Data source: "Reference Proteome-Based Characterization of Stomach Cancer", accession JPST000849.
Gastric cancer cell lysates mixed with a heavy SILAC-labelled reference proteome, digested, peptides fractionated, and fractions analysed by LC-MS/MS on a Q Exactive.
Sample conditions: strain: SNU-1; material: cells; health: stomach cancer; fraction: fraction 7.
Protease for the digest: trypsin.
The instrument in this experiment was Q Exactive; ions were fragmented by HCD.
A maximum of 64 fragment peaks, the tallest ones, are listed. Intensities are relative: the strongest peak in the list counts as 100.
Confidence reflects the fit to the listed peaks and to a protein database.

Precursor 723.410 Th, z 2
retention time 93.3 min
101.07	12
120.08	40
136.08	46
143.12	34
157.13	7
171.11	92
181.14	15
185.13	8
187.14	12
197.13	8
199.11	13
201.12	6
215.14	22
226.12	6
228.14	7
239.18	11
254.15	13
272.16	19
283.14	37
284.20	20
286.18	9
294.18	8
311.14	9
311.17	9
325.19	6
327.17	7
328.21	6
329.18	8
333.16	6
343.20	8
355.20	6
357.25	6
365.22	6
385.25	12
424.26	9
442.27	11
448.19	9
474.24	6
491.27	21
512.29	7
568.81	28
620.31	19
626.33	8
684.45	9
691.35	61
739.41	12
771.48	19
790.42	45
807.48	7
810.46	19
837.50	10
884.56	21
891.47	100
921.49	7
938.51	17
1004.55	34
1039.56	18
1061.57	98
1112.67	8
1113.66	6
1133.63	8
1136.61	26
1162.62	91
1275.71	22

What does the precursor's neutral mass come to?
With 1.00728 as the proton mass, (m/z − 1.00728) × 2 = 1444.805 Da.

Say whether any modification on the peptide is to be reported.
Yes, a heavy SILAC label on R13.

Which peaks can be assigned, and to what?
891.47 -> y7 | 1061.57 -> y9 | 171.11 -> b2 | 1162.62 -> y10 | 691.35 -> y5 | 136.08 -> immonium Y | 790.42 -> y6 | 120.08 -> immonium F | 143.12 -> a2 | 1004.55 -> y8 | 1275.71 -> y11 | 215.14 -> internal-LT | 491.27 -> y3 | 284.20 -> b3 | 620.31 -> y4 | 272.16 -> internal-LTG | 181.14 -> y1 | 254.15 -> internal-LTG-18 | 385.25 -> b4 | 187.14 -> internal-LT-28 | 442.27 -> b5 | 424.26 -> b5-18 | 286.18 -> internal-ALT | 343.20 -> internal-ALTG | 185.13 -> internal-AL | 197.13 -> internal-LT-18 | 157.13 -> internal-AL-28 | 328.21 -> y2 | 357.25 -> a4 | 474.24 -> y3-17 | 201.12 -> internal-TV

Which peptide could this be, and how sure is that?
VALTGLTVAEYFR(+6)
Reliability: 99%

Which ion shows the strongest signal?
The signal at m/z 891.47 is annotated y7: the last 7 residues (TVAEYFR), charge 1+.

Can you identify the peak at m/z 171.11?
m/z 171.11: b2, the first 2 residues (VA), charge 1+.